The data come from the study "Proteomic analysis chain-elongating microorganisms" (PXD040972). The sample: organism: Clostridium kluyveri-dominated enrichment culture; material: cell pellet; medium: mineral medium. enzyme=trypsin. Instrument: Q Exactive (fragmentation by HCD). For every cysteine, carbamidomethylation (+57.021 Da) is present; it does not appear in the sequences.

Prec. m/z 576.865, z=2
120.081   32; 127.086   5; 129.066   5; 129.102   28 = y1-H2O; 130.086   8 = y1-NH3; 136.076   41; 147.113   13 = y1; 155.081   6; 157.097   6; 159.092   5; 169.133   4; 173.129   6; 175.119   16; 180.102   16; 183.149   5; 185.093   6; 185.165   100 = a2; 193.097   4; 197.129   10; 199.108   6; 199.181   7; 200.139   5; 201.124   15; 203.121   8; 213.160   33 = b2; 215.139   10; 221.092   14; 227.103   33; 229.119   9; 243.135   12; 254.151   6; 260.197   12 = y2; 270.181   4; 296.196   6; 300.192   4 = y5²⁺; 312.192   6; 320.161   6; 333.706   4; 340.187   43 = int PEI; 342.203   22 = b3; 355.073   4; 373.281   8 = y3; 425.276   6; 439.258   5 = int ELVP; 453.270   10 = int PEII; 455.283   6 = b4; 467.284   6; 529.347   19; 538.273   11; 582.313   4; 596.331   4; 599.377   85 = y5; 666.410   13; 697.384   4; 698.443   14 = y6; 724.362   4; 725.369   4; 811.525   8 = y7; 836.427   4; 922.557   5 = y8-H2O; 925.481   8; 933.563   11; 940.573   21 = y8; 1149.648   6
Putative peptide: LVELVPEIIK, confident
Modified residues: none
Elemental formula: C55H97N11O15
Calculated mass: 1151.7166 Da
Matched intensity: 50%
Bonds covered: 7 of 9
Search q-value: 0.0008
Observed mass: 1151.715 Da
Order not fixed by the main ion series: L1-V2, P6-E7